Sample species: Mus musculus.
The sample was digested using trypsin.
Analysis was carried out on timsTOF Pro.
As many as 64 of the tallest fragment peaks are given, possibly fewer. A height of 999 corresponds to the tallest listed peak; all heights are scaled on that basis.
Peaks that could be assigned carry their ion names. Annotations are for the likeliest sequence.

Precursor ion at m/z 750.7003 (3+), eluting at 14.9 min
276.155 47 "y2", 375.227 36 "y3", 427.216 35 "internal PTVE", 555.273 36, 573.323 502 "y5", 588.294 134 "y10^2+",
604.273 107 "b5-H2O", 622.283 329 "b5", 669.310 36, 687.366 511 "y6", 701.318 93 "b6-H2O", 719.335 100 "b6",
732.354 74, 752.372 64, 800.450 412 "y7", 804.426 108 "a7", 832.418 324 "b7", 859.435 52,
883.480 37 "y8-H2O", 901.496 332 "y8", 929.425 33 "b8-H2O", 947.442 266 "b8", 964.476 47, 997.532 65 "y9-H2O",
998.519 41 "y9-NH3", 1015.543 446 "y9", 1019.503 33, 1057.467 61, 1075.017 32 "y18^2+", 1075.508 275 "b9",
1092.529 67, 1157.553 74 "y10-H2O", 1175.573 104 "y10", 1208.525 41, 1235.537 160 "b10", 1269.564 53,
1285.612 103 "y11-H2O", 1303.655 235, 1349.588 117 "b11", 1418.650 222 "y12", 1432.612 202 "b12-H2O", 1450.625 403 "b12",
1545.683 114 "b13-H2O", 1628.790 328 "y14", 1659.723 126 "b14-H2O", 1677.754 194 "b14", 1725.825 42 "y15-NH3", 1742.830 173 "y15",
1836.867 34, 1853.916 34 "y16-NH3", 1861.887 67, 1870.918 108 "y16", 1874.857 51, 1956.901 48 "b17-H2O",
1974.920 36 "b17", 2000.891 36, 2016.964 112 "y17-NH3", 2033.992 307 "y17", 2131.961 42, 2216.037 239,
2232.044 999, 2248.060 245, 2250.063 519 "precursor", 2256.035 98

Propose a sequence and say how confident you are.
{"TDYKNPIDQC[Carbamidomethyl]NTLNPTVEK": "99%"}

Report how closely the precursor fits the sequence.
Calc. m/z 750.6951, error +7.0 ppm.